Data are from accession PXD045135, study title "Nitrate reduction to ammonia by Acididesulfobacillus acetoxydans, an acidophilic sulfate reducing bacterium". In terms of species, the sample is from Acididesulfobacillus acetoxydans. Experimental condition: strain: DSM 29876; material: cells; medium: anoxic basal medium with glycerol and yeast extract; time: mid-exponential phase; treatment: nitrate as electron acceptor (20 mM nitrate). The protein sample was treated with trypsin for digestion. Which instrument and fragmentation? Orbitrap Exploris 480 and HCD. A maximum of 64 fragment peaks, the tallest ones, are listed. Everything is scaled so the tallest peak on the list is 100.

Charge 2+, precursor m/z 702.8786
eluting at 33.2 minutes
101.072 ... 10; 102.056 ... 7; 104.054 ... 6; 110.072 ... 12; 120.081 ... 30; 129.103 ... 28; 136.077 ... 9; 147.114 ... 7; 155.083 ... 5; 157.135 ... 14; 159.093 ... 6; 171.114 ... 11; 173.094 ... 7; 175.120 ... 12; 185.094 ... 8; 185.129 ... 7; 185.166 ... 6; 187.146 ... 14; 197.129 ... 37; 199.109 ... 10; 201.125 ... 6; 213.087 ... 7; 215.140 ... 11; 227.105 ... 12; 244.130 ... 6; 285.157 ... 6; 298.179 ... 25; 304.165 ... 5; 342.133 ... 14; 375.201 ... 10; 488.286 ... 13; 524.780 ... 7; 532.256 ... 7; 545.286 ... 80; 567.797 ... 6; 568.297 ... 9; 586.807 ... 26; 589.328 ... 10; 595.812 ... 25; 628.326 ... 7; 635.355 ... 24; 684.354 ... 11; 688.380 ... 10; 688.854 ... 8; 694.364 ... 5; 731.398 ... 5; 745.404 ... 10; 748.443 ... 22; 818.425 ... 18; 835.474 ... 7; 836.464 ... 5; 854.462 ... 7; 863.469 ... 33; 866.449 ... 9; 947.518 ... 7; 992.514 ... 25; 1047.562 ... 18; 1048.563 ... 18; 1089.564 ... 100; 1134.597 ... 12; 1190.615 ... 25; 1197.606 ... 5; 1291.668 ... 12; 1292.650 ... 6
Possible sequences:
1. ITTPEDLFLAER (firm)
Monoisotopic mass: 1403.7296 Da
Precursor error: +9.2 ppm
Intensity explained: 65%
From protein: Bifunctional enzyme IspD/IspF (ispDF, A0A8S0W1W6)
Location: 212-223
Taxon: Acididesulfobacillus acetoxydans
Identified fragments: y9 1089.564; y9++ 545.286; b2-H2O 197.129; y7 863.469; imm. F 120.081; y10-H2O++ 586.807; y8 992.514; y10++ 595.812; b3-H2O 298.179; y10 1190.615; y5 635.355; y6 748.443; int PED 342.133; a2 187.146; int LA-CO 157.135; y4 488.286; y11 1291.668; int PE 227.105; y1 175.120; int TP-CO 171.114; b2 215.140; int TP 199.109; y3 375.201; imm. E 102.056; int LA 185.129; y2 304.165; precursor-NH3++ 694.364